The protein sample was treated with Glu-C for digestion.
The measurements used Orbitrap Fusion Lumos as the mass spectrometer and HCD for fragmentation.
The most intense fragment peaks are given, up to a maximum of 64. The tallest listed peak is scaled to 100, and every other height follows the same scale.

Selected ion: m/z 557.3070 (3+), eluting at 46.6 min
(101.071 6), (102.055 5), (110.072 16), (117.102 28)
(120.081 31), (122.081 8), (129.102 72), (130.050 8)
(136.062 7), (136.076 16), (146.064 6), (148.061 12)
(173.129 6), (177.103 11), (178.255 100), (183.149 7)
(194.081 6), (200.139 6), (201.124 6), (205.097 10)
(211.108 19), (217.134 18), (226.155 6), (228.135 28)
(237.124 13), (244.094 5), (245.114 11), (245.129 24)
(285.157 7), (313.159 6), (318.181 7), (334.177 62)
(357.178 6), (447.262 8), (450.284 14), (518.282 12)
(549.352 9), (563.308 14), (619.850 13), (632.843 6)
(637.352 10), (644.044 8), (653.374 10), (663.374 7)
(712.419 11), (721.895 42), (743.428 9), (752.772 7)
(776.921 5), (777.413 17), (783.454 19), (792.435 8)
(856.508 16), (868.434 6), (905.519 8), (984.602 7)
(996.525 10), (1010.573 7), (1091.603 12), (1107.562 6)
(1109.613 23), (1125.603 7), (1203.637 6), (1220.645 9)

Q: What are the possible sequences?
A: VQGFLDQVAHKLPFA - near certain, 99%

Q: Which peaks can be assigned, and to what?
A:
101.071: imm(Q)
110.072: imm(H)
120.081: imm(F)
200.139: a2
211.108: b2-NH3
228.135: b2
237.124: y2
285.157: b3
318.181: internal GFL
334.177: y3
357.178: internal LDQ
447.262: y4
450.284: internal AHKL
563.308: y10^2
619.850: y11^2
712.419: y6
721.895: y13^2
776.921: y14-H2O^2
777.413: y14-NH3^2
783.454: y7
1010.573: y9
1125.603: y10